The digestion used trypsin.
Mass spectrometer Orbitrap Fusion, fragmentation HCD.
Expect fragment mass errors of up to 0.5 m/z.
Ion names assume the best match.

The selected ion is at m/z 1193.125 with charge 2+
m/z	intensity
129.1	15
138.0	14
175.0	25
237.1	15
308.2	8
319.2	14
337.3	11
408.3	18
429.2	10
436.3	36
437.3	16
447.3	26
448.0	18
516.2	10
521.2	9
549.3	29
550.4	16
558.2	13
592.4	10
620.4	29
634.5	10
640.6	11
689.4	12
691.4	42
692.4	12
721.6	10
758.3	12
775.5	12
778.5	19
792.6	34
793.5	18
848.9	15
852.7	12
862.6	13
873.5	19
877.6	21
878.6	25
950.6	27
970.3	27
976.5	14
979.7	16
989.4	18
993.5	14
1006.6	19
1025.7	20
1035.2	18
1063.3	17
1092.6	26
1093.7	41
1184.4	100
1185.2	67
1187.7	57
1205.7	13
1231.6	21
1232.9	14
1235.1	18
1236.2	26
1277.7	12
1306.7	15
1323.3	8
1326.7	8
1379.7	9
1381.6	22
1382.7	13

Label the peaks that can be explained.
447.3 = y4+, 689.4 = y6+, 950.6 = y8+, 1379.7 = y12+, 1093.7 = y20++, 337.3 = b3+, 436.3 = b4+, 549.3 = b5+, 620.4 = b6+, 691.4 = b7+, 778.5 = b8+, 877.6 = b9+, 1006.6 = b10+, 1205.7 = b12+, 1306.7 = b13+, 775.5 = b15++, 129.1 = y1-H2O+, 429.2 = y4-H2O+, 1187.7 = b12-H2O+, 408.3 = a4+, 592.4 = a6+, 319.2 = y3+ or b3-H2O+, 1184.4 = p-H2O++, 692.4 = b7+ isotope

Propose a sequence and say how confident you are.
KAHVLAASVEQATENFLEKGDK, secure

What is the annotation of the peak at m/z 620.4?
Identity of m/z 620.4: b6+ - the first 6 residues (KAHVLA), charge 1+.

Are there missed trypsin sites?
Missed after K1 and K19; count 2.